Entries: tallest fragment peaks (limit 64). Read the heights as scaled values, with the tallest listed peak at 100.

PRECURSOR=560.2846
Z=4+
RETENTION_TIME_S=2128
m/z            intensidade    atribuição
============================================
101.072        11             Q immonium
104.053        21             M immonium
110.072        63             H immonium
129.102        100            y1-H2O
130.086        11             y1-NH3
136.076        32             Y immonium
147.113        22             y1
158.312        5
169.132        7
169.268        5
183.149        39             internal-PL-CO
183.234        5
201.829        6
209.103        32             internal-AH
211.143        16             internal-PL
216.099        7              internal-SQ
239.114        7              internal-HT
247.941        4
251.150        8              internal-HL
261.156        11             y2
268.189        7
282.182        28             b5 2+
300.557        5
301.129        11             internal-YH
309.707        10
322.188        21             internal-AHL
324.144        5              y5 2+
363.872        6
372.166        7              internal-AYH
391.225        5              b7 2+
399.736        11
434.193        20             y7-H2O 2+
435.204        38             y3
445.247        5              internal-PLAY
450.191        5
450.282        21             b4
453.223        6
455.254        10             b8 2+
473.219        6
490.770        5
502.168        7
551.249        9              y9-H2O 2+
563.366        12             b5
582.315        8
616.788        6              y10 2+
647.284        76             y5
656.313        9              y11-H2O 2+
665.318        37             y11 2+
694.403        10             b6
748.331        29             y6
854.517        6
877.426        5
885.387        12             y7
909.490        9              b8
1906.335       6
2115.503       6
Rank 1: LKAHLMSQPLAYHTPDC[Propionamide]NK
Estimated probability: 0.75
Also possible: none close
Neutral mass: 2237.109 Da

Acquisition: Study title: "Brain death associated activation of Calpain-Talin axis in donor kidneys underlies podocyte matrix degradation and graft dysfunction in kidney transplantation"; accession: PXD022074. The specimen is from Homo sapiens. The sample: run type: fraction series; material: kidney cortex biopsy, pooled; fraction: gel slice 14. The proteins underwent trypsin digestion. Tandem mass spectra were obtained on Q Exactive HF.